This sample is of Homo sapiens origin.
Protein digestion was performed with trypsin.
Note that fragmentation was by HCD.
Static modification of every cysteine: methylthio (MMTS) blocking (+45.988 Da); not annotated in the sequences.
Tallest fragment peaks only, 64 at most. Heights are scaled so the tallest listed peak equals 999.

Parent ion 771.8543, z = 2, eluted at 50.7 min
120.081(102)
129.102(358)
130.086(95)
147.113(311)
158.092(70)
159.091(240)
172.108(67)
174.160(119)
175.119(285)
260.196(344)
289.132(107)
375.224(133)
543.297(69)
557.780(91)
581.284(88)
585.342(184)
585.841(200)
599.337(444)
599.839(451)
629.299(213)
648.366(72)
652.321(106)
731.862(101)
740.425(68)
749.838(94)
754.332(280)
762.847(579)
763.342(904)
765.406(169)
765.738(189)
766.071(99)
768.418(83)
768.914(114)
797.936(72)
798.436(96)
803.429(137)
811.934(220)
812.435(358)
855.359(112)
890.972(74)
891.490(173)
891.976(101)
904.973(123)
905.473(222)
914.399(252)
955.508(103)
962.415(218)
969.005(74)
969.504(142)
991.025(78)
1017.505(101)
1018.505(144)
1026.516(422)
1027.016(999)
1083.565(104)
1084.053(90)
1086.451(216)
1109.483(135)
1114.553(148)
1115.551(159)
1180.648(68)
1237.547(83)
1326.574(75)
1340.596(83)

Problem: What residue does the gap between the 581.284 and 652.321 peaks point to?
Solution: Between the peaks lies a gap of 71.037, matching alanine (A), for which the residue mass is 71.037.

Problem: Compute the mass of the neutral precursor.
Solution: Mass (neutral) 1541.694 Da, computed as (m/z − 1.00728) × 2.

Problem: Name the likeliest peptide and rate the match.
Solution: QATRGDCLAFQMR
Confidence in the match: 0.99

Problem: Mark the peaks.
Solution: {"imm(F)": 120.081, "y1-NH3": 158.092, "a2": 172.108, "y1": 175.119, "y2-NH3": 289.132, "y4": 581.284, "b6": 629.299, "y5": 652.321, "p-H2O++": 762.847, "p-NH3++": 763.342, "y6": 765.406, "y7": 914.399, "b9": 962.415, "y9": 1086.451, "b10": 1109.483, "b11": 1237.547, "y11-NH3": 1326.574}

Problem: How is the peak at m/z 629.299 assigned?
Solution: m/z: 629.299 | Ion: b6 | Description: the first 6 residues (QATRGD), charge 1+

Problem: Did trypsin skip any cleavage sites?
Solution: No cut occurred after R4, so the count is 1.

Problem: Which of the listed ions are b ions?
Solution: b6, b9, b10 and b11.

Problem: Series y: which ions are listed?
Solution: y1, y4, y5, y6, y7 and y9.